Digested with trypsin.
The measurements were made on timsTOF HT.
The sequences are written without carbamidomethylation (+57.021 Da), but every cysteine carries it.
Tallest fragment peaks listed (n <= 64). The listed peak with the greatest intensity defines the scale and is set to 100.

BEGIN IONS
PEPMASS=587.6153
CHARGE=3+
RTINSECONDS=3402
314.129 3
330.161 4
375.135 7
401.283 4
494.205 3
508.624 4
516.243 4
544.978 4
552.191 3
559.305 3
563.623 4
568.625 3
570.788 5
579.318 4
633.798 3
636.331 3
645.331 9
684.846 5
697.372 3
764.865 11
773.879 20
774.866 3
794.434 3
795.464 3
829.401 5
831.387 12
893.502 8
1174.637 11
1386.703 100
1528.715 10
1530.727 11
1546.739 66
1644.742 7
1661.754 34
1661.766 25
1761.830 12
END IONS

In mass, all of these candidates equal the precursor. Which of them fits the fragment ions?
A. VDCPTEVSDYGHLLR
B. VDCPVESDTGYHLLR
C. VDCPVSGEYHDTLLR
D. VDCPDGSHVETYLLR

D, sequence VDCPDGSHVETYLLR. Matches (b and y ions) = 8 for A, 8 for B, 8 for C and 12 for D.

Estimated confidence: secure, 99%
Identified fragments: 375.135 -> b3, 401.283 -> y3, 494.205 -> internal PDGSH, 559.305 -> y9^2+, 636.331 -> y11-H2O^2+, 645.331 -> y11^2+, 684.846 -> y12-H2O^2+, 764.865 -> y13-H2O^2+, 773.879 -> y13^2+, 794.434 -> y6, 831.387 -> y14^2+, 893.502 -> y7, 1174.637 -> y10, 1386.703 -> y12, 1528.715 -> y13-H2O, 1546.739 -> y13, 1644.742 -> y14-NH3, 1661.754 -> y14